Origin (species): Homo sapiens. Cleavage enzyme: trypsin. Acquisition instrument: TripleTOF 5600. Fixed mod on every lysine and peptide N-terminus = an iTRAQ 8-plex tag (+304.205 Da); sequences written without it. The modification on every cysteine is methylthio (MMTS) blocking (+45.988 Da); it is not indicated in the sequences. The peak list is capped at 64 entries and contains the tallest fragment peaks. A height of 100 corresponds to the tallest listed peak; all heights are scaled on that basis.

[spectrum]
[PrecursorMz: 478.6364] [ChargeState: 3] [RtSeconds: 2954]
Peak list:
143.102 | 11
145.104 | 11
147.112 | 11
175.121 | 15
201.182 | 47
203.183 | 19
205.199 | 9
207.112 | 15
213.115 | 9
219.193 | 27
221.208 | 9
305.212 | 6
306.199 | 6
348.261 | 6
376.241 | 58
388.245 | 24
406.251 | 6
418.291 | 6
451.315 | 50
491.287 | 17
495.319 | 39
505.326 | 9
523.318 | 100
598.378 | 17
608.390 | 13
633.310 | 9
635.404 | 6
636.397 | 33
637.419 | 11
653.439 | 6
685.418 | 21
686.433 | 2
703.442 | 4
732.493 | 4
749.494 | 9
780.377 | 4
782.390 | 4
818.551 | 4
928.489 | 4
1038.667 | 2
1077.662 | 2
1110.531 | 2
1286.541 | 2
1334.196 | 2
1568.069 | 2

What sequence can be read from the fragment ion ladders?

Precursor: m/z 478.6364; charge: 3+; neutral mass: 1432.887 Da.

Stepping through the y ions from the C-terminus, beginning from water plus a proton (19.018):
y1 451.315: +432.297 = K(+304.21)
y2 598.378: +147.063 = F
y3 685.418: +87.040 = S
The gap from the last y ion to the whole peptide (MH+) is 748.48, which corresponds to a gap (residues unknown)

The b-ion series, read from the N-terminus, with a start of 1.007 (one proton):
b2 523.318: +522.311 = a mass that would fit A + F, after taking off the terminal +304.21
b3 636.397: +113.079 = L/I
b4 749.494: +113.097 = L/I
Final b -> MH+ less water: 666.39 = a gap (residues unknown)

Reading, N- to C-terminus: <gap 522.311>LLSFK (unresolved stretches are given as masses). I and L are not distinguished.

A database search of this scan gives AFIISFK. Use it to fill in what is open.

Gap 522.311 -> (itraq8)-AF (522.311)
Total: 1432.890 Da calculated, 1432.887 Da from the precursor.

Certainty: probable
Ion assignments:
- cleaved tag, 305.212
- a1, 348.261
- y1, 451.315
- a2, 495.319
- b2, 523.318
- y2, 598.378
- b3, 636.397
- y3, 685.418
- b4, 749.494